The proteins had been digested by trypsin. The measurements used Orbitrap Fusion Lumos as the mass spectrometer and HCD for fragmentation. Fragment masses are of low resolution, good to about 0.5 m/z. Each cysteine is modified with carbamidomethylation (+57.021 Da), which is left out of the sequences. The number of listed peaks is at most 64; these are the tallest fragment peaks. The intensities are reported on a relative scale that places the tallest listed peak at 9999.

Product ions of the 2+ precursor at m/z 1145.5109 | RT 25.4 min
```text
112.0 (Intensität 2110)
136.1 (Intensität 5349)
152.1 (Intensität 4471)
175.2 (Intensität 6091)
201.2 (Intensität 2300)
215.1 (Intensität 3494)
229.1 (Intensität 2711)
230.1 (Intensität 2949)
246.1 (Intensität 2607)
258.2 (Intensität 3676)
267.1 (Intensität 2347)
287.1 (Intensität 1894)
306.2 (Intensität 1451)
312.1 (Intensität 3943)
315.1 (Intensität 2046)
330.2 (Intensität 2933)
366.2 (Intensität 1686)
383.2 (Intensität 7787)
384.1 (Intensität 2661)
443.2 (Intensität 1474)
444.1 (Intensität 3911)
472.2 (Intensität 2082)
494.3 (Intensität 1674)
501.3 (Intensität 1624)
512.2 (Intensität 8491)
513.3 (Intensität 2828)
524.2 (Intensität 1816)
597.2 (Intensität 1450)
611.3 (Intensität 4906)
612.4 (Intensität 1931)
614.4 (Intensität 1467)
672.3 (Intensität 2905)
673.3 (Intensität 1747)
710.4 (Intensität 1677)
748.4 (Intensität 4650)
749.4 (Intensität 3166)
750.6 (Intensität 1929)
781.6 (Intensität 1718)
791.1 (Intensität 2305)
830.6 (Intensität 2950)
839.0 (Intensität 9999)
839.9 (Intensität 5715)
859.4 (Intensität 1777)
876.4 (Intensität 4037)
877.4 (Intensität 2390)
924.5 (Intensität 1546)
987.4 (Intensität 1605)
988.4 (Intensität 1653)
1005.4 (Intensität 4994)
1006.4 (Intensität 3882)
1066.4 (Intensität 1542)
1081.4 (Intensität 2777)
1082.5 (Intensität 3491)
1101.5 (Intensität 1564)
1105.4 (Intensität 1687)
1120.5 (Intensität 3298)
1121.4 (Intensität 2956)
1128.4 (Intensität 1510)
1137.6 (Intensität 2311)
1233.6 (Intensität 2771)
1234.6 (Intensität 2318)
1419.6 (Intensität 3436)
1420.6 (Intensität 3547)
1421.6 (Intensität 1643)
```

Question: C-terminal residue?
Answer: Arginine, R.

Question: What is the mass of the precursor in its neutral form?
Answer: The expression (m/z − 1.00728) × 2 evaluates to 2289.007 Da.

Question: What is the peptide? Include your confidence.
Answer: VDLDGNPCGELDEQHVEHAR (0.99)

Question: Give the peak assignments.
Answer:
| m/z | ion |
|---|---|
| 175.2 | y_1 |
| 215.1 | b_2 |
| 229.1 | y_2-NH3 |
| 246.1 | y_2 |
| 383.2 | y_3 |
| 384.1 | y_3 iso1 |
| 443.2 | b_4 |
| 472.2 | a_5 |
| 494.3 | y_4-H2O |
| 512.2 | y_4 |
| 513.3 | y_4 iso1 |
| 597.2 | b_6-NH3 |
| 611.3 | y_5 |
| 612.4 | y_5 iso1 |
| 614.4 | b_6 |
| 710.4 | y_12 2+ |
| 748.4 | y_6 |
| 839.0 | y_14 2+ |
| 859.4 | y_7-NH3 |
| 876.4 | y_7 |
| 877.4 | y_7 iso1 |
| 924.5 | y_16 2+ |
| 987.4 | y_8-H2O |
| 988.4 | y_8-NH3 |
| 1005.4 | y_8 |
| 1006.4 | y_8 iso1 |
| 1120.5 | y_9 |
| 1121.4 | y_9 iso1 |
| 1233.6 | y_10 |
| 1234.6 | y_10 iso1 |
| 1419.6 | y_12 |
| 1420.6 | y_12 iso1 |

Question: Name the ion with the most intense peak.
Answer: The peak at m/z 839.0 is the ion y_14 2+, which here means the last 14 residues (PCGELDEQHVEHAR), charge 2+.